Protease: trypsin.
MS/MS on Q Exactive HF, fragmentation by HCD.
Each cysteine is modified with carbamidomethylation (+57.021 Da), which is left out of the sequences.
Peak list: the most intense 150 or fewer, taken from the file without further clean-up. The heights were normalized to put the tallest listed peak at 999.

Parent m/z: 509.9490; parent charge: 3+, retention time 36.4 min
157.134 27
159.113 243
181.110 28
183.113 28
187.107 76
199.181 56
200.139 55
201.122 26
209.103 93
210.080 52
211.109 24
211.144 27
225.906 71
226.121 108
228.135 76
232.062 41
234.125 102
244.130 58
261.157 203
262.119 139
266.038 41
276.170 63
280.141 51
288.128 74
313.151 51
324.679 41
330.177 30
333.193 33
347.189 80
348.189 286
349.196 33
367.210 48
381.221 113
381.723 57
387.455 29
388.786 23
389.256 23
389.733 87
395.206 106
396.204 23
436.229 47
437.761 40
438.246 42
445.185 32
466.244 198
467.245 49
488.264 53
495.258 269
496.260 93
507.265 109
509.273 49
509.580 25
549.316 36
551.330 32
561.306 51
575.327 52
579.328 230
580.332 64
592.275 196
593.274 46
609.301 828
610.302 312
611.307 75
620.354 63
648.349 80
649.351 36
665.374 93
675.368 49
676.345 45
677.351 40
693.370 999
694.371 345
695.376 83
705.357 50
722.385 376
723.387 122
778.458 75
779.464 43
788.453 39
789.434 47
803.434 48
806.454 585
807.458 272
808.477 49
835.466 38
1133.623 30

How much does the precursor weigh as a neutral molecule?
First m/z − 1.00728, then × 3: 1526.825 Da.

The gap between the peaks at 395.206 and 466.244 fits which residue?
With a residue mass of 71.037, alanine (A) matches the gap of 71.038.

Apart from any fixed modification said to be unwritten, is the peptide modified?
None to report.

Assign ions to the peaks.
261.16: y2, 348.19: y3, 495.26: y4, 609.30: y5, 722.39: y6, 835.47: y7, 187.11: b2, 395.21: b4, 466.24: b5, 579.33: b6, 693.37: b7, 347.19: b7++, 806.45: b8, 244.13: y2-NH3, 330.18: y3-H2O, 592.28: y5-NH3, 705.36: y6-NH3, 676.35: b7-NH3, 789.43: b8-NH3, 159.11: a2, 367.21: a4, 438.25: a5, 551.33: a6, 665.37: a7, 778.46: a8, 181.11: int(AH-CO), 200.14: int(LN-CO), 209.10: int(AH), 228.14: int(LN), 234.13: int(NF-CO), 262.12: int(NF), 280.14: int(AHA), 436.23: int(HALN), 467.25: b5 iso1, 496.26: y4 iso1, 580.33: b6 iso1, 593.27: y5-NH3 iso1, 610.30: y5 iso1, 611.31: y5 iso2, 677.35: b7-NH3 iso1, 694.37: b7 iso1, 695.38: b7 iso2, 723.39: y6 iso1, 779.46: a8 iso1, 807.46: b8 iso1

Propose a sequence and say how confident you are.
SVAHALNILNFSNK (confidence 0.99)